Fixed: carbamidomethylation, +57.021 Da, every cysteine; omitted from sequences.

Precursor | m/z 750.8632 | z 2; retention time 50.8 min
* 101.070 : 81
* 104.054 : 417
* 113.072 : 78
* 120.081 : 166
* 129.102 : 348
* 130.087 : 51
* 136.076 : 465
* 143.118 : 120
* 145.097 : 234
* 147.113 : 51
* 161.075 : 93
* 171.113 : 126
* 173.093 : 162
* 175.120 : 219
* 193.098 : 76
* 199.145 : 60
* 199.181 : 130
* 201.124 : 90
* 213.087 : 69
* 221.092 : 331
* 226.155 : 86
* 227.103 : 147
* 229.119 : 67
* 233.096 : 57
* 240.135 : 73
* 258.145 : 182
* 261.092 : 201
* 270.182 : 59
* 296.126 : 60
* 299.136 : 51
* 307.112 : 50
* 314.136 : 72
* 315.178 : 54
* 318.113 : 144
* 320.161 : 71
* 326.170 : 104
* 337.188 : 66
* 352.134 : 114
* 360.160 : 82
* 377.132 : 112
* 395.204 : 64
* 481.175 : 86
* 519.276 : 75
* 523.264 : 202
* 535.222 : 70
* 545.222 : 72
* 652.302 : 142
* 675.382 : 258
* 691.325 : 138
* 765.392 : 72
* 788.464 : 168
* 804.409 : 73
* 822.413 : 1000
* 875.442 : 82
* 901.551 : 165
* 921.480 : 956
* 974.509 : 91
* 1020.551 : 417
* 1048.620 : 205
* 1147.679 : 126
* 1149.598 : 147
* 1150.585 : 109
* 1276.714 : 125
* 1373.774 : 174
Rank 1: YGMEVVGIEQGYR, 99%
Calculated mass: 1499.7079 Da; Mass error: +2.7 ppm; Share of listed intensity explained: 57%; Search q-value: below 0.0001; Source protein: ATP-dependent 6-phosphofructokinase (pfkA, A0AA87NP06); Precursor neutral mass: 1499.712 Da
Annotation: 101.070 is immonium Q, 104.054 is immonium M, 136.076 is immonium Y, 143.118 is int. GI-CO, 171.113 is int. GI, 175.120 is y1, 193.098 is a2, 199.145 is int. VV, 201.124 is int. EV-CO, 221.092 is b2, 229.119 is int. EV, 233.096 is int. ME-CO, 261.092 is int. ME, 270.182 is int. VGI, 318.113 is int. GME, 352.134 is b3, 360.160 is int. MEV, 395.204 is y3, 481.175 is b4, 523.264 is y4, 652.302 is y5, 765.392 is y6, 804.409 is y7-H2O, 822.413 is y7, 921.480 is y8, 1020.551 is y9, 1149.598 is y10
Likely interfering peptide: KPEVFLIGATTIGR/2 at m/z 751.44, with 226.155 is b2, 675.382 is y7, 788.464 is y8, 901.551 is y9, 1048.620 is y10, 1147.679 is y11, 1373.774 is y13

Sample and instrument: Experimental condition: material: cell pellet. Proteins were digested with trypsin. Which instrument? Q Exactive.